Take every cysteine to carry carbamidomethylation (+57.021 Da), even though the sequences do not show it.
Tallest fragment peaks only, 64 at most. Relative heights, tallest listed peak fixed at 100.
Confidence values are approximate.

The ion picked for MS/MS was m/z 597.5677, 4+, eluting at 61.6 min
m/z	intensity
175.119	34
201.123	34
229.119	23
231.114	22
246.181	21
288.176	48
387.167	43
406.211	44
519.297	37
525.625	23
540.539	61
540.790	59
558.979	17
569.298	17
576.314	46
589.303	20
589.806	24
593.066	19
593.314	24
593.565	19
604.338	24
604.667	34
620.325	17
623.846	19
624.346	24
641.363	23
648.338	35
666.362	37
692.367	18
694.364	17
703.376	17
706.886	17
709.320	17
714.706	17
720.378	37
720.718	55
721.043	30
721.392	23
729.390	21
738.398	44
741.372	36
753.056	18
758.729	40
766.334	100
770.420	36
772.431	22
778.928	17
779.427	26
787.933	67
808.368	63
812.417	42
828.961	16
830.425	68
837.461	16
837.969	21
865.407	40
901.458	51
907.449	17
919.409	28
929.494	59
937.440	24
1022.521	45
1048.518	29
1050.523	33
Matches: {"LDYGQHVVAGTPGRVFDMIRR": "high"}
Molecular formula: C105H167N33O29S; Theoretical neutral mass: 2386.2328 Da; Bonds covered: 9 of 20; Source protein: Eukaryotic initiation factor 4A-III (EIF4A3, P38919); Residues: 153-173; Precursor neutral mass: 2386.242 Da; Stretches of unproven order: Y3-Q5, A9-T11, P12-D17, M18-R20
Fragment assignments:
y1: 175.119
y4^2+: 288.176
y10^2+: 623.846
y13^2+: 738.398
y14^2+: 787.933
y14^3+: 525.625
y15^2+: 837.461
y16^3+: 604.338
y19^3+: 720.378
y19^4+: 540.539
y20^3+: 758.729
y20^4+: 569.298
b2: 229.119
y12-NH3^2+: 694.364
y13-H2O^2+: 729.390
y14-H2O^2+: 778.928
y14-NH3^2+: 779.427
y15-NH3^2+: 828.961
a2: 201.123
prec-H2O^4+: 593.066
prec-NH3^4+: 593.314
y19^4+ M+1: 540.790
prec-NH3^4+ M+1: 593.565
y10^2+ M+1: 624.346
y19^3+ M+1: 720.718
y15^2+ M+1: 837.969

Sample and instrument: The sample derives from Homo sapiens. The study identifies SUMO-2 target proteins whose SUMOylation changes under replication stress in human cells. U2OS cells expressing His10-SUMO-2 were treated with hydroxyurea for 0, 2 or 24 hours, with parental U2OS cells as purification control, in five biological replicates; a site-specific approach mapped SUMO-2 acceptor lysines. Experimental condition: strain: U2OS; treatment: untreated; time: 0 h; extract: His10-SUMO-2 conjugate purification (denaturing). Digestion protease: trypsin. Precursors were fragmented using HCD.